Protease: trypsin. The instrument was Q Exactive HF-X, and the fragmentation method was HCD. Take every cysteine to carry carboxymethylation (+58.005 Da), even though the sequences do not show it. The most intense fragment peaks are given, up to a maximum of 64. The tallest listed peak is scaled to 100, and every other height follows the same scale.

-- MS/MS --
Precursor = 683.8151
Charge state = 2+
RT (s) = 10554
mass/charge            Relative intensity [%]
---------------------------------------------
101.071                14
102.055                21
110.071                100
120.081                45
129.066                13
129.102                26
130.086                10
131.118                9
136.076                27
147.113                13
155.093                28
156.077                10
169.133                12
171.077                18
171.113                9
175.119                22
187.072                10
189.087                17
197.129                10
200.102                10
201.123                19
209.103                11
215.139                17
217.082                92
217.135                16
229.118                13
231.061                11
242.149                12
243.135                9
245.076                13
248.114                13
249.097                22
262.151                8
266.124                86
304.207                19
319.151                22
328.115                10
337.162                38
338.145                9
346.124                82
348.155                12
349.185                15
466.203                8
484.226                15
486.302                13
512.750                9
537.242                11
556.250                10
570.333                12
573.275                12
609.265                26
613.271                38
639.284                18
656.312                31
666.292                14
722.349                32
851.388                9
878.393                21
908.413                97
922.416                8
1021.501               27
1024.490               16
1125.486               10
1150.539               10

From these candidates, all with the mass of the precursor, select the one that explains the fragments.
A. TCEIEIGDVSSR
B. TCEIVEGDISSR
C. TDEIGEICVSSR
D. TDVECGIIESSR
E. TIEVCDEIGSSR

Option C: TDEIGEICVSSR. Counting the matched b and y ions gives 3 for A, 3 for B, 11 for C, 6 for D and 4 for E.

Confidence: very strong, 99%
Peak identities: 908.413: y8, 217.082: b2, 346.124: b3, 722.349: y6, 1021.501: y9, 609.265: y5, 175.119: y1, 102.055: E immonium, 189.087: a2, 349.185: y3, 1150.539: y10, 328.115: b3-H2O, 851.388: y7, 262.151: y2